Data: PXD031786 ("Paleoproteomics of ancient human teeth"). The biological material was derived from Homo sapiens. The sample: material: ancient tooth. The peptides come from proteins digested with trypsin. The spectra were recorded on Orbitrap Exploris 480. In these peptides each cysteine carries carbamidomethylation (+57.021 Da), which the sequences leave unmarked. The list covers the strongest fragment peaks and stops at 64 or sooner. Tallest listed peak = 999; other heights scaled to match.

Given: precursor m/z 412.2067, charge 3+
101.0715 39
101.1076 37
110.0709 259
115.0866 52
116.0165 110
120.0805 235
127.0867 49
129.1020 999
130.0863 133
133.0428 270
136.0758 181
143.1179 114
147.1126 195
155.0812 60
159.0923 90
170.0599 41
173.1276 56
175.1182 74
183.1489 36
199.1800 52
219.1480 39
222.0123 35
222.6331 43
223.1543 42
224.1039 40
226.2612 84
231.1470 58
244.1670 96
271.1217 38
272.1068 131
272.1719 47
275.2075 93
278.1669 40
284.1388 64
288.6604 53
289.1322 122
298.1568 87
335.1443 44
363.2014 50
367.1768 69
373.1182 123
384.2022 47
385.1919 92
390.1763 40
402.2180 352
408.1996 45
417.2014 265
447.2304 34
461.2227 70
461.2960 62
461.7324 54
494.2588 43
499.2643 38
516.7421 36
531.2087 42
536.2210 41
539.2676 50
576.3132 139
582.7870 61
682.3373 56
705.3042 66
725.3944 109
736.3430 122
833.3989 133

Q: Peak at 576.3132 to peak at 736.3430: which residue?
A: The residue mass of cysteine (C) with carbamidomethylation is 160.0306, which matches the gap of 160.0298.

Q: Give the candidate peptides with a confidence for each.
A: CKIPCN(deam)WKK
Est. probability: 0.98

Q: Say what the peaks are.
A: y1-H2O = 129.1020, b3 = 402.2180, a1 = 133.0428, y6 2+ = 417.2014, y1 = 147.1126, y4 = 576.3132, y6 = 833.3989, y1-NH3 = 130.0863, b2-NH3 = 272.1068, internal PCN(deam) = 373.1182, y5 = 736.3430, b2 = 289.1322, y2 = 275.2075, b3-NH3 = 385.1919, immonium W = 159.0923, y3 2+ = 231.1470, y4 2+ = 288.6604, b3-H2O = 384.2022, y3-NH3 2+ = 222.6331, b2-H2O = 271.1217, b4 = 499.2643, immonium K = 101.1076

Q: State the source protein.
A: Pleiotrophin (PTN, P21246), residues 85 to 93.

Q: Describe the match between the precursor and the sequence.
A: m/z calculated: 412.2072. Resulting error: -1.3 ppm.

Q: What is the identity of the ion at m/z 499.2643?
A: At m/z 499.2643: b4, corresponding to the first 4 residues (CKIP), charge 1+.